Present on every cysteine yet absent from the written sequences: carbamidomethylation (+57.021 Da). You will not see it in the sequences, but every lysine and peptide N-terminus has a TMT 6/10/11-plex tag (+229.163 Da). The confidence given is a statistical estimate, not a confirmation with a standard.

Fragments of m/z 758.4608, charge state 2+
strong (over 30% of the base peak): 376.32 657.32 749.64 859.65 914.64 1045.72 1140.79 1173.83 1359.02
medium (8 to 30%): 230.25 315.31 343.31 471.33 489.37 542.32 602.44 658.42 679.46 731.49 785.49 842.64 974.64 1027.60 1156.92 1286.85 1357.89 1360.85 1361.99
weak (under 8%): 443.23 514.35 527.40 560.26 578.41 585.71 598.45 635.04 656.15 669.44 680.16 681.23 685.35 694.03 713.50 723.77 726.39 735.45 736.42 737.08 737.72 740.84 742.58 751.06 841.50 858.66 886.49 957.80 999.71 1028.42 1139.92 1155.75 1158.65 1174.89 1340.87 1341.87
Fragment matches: a1 (315.31); b1 (343.31); y1 (376.32); b2 (471.33); y2 (489.37); b3 (542.32); y8-H2O^2+ (578.41); y3 (602.44); b4 (657.32); b4 isotope (658.42); y4-H2O (713.50); y4 (731.49); prec-H2O^2+ (749.64); b5 (785.49); y5-H2O (841.50); y5-NH3 (842.64); y5 (859.65); a6 (886.49); b6 (914.64); y6 (974.64); a7 (999.71); b7 (1027.60); b7 isotope (1028.42); y7 (1045.72); b8 (1140.79); y8-H2O (1155.75); y8 (1173.83); y8 isotope (1174.89)
Peptide matches: {"IQADQELLK": "99%"}
Modified residues: only the fixed ones
Monoisotopic mass: 1514.9074 Da
Precursor error: -0.2 ppm
Matched intensity: 71%
Cleavages seen: 8 of 8

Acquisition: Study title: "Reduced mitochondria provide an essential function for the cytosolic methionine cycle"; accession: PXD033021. Sample: Paratrimastix pyriformis. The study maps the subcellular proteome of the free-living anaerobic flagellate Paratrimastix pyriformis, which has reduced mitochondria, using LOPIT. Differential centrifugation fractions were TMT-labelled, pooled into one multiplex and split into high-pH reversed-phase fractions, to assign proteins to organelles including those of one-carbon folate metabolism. Recorded for this sample: material: cells; tmt channels: differential centrifugation subcellular fractions (LOPIT). Digestion enzyme: trypsin. How were the spectra acquired? On Orbitrap Fusion, using CID. Expect fragment mass errors of up to 0.5 m/z.